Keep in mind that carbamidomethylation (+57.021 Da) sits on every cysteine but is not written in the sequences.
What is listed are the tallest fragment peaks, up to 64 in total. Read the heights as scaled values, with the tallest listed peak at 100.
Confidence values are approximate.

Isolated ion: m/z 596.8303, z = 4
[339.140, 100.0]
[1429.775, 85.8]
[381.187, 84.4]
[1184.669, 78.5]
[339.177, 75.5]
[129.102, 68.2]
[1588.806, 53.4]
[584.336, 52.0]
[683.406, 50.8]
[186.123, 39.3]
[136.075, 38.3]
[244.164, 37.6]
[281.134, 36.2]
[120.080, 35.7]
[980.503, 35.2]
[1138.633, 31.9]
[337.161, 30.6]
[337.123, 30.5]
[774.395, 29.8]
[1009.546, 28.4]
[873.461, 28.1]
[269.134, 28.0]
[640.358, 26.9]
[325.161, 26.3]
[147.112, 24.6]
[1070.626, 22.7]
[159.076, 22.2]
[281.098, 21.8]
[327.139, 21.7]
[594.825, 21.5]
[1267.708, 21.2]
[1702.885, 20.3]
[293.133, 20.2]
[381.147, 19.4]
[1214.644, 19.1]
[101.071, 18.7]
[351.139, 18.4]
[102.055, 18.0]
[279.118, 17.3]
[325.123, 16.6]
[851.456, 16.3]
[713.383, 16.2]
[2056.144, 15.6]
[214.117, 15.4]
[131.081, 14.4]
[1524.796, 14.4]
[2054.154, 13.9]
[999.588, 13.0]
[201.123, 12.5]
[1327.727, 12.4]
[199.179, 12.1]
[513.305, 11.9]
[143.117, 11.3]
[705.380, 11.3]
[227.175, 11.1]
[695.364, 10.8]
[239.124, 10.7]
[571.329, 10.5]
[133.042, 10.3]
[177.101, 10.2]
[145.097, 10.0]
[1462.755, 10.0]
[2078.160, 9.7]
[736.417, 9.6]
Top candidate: GLKDGVILCTLM(ox)NKLQPGSVPK - 90%
Modifications: oxidation on M12
Calculated monoisotopic mass: 2383.2967 Da
Intensity explained: 22%
Bond coverage: 7 of 21
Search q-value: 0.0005
Organism: Mus musculus
Fragment matches:
129.102  y1-18
1588.806  y14
584.336  y6
683.406  b7
244.164  y2
147.112  y1
1214.644  y11
101.071  imm Q
851.456  y15^2
1327.727  y12
143.117  a2
695.364  y7-17
133.042  imm C(cam)

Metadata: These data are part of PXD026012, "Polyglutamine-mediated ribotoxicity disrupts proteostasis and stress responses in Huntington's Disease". Species in the dataset: Homo sapiens and Mus musculus. Digestion of the proteins employed trypsin. Fragment m/z values are singly charged equivalents where a charge could be assigned, and as recorded otherwise.